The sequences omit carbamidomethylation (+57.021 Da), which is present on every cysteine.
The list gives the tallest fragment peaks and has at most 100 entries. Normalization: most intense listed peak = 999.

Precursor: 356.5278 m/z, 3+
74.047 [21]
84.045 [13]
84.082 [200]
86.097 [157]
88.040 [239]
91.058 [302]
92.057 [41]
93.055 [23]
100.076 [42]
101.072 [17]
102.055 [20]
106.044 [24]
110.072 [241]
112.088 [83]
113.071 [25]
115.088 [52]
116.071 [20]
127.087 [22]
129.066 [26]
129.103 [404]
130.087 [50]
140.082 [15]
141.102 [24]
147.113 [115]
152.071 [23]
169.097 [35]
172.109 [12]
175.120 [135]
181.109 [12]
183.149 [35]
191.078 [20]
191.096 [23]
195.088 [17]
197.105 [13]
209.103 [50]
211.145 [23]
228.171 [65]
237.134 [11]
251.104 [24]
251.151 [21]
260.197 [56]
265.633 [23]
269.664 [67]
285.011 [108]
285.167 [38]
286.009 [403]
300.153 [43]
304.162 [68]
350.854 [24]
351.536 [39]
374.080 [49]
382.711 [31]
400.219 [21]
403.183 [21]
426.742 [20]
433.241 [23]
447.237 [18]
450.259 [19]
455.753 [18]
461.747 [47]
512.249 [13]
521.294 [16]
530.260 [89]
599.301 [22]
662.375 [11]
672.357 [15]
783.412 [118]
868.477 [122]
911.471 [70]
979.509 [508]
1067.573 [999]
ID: AGRPRPEER (confidence 99%)
Modifications: none | Molecular formula: C43H74N18O14 | Calculated mass: 1066.5632 Da | Error: -1.5 ppm | Bonds covered: 5 of 8 | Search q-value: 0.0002 | Species: Streptomyces rimosus | Observed mass: 1066.562 Da
Fragment ions:
1067.57  precursor
979.51  y8-17
175.12  y1
783.41  y6
530.26  y4
112.09  Imm-R-17
304.16  y2
269.66  b5^2+
461.75  y7-17^2+
285.17  b3
382.71  b7^2+
129.07  b2
350.85  precursor-17^3+
265.63  y4^2+
102.06  Imm-E
447.24  b8^2+
101.07  a2
521.29  b5-17
512.25  y4-18
84.05  Imm-E-18

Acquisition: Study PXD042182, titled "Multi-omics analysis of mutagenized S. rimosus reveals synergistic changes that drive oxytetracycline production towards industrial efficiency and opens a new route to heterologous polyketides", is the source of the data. Sample origin: Streptomyces rimosus subsp. rimosus. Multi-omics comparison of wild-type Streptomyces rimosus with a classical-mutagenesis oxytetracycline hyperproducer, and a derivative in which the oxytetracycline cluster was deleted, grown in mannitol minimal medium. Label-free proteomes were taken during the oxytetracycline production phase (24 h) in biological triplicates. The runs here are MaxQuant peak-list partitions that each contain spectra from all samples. Proteolytic enzyme: trypsin. Acquisition was done on Q Exactive HF. Fragments with a clear isotope pattern were recalculated as singly charged ions.